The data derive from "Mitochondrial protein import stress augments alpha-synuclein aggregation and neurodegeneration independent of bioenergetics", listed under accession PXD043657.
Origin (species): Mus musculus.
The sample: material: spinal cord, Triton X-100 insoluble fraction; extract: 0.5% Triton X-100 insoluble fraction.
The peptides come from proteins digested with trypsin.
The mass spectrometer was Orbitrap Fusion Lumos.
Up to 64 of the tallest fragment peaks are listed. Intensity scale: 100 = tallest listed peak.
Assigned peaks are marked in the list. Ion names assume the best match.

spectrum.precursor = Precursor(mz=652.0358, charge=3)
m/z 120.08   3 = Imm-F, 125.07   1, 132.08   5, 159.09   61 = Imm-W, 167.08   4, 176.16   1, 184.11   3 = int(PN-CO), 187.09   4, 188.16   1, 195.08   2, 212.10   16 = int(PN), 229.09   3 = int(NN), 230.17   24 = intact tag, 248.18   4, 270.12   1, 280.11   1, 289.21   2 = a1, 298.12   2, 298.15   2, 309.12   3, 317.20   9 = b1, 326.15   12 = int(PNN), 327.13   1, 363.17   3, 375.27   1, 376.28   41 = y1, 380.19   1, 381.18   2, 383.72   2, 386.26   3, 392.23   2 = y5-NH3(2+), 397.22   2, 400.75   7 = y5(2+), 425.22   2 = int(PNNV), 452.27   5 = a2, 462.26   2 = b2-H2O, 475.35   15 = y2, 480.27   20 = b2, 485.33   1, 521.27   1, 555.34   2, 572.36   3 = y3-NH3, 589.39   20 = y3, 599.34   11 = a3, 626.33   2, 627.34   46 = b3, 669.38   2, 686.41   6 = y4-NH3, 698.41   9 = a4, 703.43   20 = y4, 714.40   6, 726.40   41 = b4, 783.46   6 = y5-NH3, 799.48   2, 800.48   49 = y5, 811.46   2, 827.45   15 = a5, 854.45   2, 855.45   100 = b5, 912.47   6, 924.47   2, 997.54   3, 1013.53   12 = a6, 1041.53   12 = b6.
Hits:
#1 [TMT6plex]-SYFVEWIPNNVK[TMT6plex] (very high)
Theoretical neutral mass: 1953.0766 Da
Precursor mass error: +4.6 ppm
Matched intensity: 88%
Precursor neutral mass: 1953.086 Da
Specificity: one end was not made by the enzyme